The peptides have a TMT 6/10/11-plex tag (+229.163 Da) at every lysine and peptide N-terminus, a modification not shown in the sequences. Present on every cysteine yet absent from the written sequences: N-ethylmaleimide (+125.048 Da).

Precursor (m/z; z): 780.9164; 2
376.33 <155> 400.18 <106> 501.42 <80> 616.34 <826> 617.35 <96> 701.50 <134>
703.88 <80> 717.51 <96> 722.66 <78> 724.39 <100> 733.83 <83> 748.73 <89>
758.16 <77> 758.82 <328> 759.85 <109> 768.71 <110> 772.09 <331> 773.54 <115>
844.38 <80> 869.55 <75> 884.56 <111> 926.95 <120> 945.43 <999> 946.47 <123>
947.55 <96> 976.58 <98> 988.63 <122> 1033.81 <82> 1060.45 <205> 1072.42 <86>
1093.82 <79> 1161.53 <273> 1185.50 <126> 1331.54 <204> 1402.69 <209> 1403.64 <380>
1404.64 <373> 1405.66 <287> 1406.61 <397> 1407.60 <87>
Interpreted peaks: y1 +K 376.33; y3 +CL 717.51; y4 +C 945.43; y5 +D 1060.45; y6 +T 1161.53; b2 +GL 400.18; b3 +T 501.42; b4 +D 616.34; b5 +C 844.38; b6 +C 1072.42; b7 +L 1185.50; parent-H2O 2+ 772.09; b4 13C 617.35; y4 13C 946.47
Likeliest peptide: GLTDCCLK 99%
Modifications: only the fixed ones; Monoisotopic mass: 1559.8093 Da; Precursor mass error: +5.7 ppm; Share of listed intensity explained: 47%; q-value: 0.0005; Protein: Mitochondrial ornithine transporter 1 (Slc25a15, Q9WVD5); Protein positions: 46-53; Organism: Mus musculus

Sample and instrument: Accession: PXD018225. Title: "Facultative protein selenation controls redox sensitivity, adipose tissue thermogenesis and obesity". Source species: Mus musculus. The digest was prepared with trypsin. Tandem mass spectra were obtained on LTQ Orbitrap Velos by means of CID fragmentation. Expect fragment mass errors of up to 0.5 m/z.